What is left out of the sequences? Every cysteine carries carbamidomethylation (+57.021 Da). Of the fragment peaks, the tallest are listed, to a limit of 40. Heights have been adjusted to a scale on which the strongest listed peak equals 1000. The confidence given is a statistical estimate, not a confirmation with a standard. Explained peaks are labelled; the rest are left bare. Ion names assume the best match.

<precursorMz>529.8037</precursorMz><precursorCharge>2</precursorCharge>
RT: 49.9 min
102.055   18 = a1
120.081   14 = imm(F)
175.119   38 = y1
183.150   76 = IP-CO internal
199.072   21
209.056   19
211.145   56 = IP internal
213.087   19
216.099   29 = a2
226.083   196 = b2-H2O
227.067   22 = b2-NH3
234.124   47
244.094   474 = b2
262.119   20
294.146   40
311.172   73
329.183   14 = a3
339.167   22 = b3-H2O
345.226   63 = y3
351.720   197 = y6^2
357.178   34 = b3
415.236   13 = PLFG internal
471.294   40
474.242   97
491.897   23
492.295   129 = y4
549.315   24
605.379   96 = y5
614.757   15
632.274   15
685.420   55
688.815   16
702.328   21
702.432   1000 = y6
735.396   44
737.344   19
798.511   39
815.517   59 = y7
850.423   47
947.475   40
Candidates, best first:
  ENIPLFGIR [firm]
Modified residues: none
Elemental formula: C49H79N13O13
Cleavages seen: 6 of 8
Observed mass: 1057.593 Da
Peptide ends: one end was not made by the enzyme
Order taken from the database: E1-N2, G7-I8

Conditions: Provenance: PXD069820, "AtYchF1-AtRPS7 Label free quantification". Sample from Arabidopsis thaliana. Proteolysis was carried out with trypsin. The instrument in this experiment was Orbitrap Fusion Lumos; ions were fragmented by HCD.